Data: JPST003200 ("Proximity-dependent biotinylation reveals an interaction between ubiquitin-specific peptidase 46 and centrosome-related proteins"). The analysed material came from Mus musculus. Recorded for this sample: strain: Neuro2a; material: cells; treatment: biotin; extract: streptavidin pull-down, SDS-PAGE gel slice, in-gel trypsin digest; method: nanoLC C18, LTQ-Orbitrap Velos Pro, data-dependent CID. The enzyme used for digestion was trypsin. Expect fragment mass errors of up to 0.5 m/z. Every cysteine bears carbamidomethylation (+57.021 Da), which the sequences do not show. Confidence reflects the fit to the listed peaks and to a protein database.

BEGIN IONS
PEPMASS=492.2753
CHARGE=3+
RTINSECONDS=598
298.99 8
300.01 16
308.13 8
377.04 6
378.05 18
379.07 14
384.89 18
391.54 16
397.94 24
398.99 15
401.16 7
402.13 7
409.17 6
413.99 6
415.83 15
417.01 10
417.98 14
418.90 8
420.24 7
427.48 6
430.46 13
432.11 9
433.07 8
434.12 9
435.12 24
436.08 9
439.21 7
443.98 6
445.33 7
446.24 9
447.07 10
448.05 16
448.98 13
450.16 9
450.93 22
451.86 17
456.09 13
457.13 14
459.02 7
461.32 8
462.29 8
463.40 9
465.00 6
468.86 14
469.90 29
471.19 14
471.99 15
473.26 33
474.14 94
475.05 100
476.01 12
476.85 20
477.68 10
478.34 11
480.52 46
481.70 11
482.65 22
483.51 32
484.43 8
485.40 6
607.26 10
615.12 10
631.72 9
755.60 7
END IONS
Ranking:
1. LVSQVVELSSQASK (90%)
Molecular formula: C63H111N17O23
Monoisotopic mass: 1473.8039 Da
Share of listed intensity explained: 13%
Backbone bonds with an ion: 4 of 13
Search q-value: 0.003
Identified fragments: 607.26 y6; 475.05 y9 2+; 755.60 b7; 478.34 b9 2+